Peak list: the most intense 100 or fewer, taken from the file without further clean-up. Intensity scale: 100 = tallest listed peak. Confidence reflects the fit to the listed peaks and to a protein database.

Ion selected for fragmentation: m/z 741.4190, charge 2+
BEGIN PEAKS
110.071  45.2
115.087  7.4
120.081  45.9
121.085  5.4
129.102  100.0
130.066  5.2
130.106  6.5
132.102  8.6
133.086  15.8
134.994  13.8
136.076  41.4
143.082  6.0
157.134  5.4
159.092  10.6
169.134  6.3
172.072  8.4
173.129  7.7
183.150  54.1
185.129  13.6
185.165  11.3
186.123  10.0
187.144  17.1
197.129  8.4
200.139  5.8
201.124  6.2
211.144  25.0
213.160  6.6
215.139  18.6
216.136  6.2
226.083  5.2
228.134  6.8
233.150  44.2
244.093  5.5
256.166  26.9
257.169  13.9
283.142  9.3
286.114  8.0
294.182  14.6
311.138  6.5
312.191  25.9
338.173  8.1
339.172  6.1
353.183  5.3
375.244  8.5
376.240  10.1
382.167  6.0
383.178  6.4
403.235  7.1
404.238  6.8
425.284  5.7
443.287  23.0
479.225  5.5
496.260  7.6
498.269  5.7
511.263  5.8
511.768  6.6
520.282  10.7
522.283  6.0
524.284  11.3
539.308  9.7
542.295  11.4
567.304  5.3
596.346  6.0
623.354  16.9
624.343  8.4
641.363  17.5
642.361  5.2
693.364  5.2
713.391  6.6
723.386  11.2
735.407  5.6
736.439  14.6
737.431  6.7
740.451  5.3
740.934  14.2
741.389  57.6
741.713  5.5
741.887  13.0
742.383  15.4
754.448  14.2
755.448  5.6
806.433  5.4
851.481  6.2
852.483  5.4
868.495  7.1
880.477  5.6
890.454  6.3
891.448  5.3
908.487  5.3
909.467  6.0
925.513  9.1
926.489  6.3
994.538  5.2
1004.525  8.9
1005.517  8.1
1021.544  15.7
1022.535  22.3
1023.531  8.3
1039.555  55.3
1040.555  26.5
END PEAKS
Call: ENGKLVINGNPITI (confidence 99%)
Mass error: -1.0 ppm; Bonds covered: 9 of 13; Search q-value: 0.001; Species: Homo sapiens; Residues whose order the peaks leave open: E1-N2, G3-L5, P11-I12
Peak assignments: 132.10 is y1, 233.15 is y2, 443.29 is y4, 244.09 is b2, 542.30 is b5, 641.36 is b6, 754.45 is b7, 868.50 is b8, 925.51 is b9, 1039.56 is b10, 520.28 is b10²⁺, 215.14 is y2-H2O, 596.35 is y6-H2O, 226.08 is b2-H2O, 524.28 is b5-H2O, 623.35 is b6-H2O, 736.44 is b7-H2O, 908.49 is b9-NH3, 1021.54 is b10-H2O, 1022.54 is b10-NH3, 511.77 is b10-NH3²⁺, 286.11 is int. NGN, 294.18 is int. PIT-H2O, 312.19 is int. PIT, 642.36 is b6 isotope, 755.45 is b7 isotope, 1023.53 is b10-NH3 isotope, 1040.56 is b10 isotope

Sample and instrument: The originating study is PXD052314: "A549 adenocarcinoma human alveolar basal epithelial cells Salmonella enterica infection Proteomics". Species in the dataset: Escherichia coli and Homo sapiens. Sample conditions: strain: A549; material: cells. The peptides under study were measured in the absence of a protease digestion step. The measurements used Orbitrap Exploris 480 as the mass spectrometer and HCD for fragmentation.